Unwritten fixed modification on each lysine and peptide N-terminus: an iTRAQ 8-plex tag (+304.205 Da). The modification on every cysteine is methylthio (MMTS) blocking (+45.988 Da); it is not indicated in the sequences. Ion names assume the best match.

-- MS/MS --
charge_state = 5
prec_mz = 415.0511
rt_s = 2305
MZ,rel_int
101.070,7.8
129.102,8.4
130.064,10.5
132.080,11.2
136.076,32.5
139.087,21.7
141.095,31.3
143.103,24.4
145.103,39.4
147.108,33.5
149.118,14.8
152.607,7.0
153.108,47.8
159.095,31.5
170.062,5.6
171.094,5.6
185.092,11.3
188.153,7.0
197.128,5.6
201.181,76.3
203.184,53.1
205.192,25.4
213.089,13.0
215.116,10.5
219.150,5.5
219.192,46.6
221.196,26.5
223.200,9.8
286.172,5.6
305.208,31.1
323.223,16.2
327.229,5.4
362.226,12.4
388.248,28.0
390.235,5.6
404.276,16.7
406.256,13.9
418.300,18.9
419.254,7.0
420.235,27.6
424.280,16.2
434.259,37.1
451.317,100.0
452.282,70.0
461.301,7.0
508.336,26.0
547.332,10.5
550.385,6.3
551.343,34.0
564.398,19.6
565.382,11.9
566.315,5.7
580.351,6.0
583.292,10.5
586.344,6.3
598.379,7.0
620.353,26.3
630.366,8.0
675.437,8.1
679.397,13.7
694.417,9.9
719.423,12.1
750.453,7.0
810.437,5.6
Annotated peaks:
- 451.32: y_1 +K
- 508.34: y_2 +G
- 694.42: y_3 +W
- 406.26: b_1 +T
- 620.35: b_3 +VD
What it could be:
* TVDLKPDWGK | 90%
PTMs: only the fixed ones
Elemental formula: C74[13C]21H155N22[15N]3O25
Explained intensity: 14%
Bond coverage: 5 of 9
Source protein: Stress-induced-phosphoprotein 1 (STIP1, P31948)
Position in protein: 64-73
Organism: Homo sapiens
Measured neutral mass: 2070.219 Da
Order not fixed by the main ion series: V2-D3, L4-D7

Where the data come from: Source species: Homo sapiens. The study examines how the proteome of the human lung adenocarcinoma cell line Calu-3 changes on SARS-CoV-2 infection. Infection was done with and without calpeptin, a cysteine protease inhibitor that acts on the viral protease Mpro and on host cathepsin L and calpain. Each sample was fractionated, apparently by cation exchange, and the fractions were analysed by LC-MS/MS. Recorded for this sample: strain: Calu-3; material: cells. Protease used: trypsin. Measurements were performed with TripleTOF 5600 as the instrument.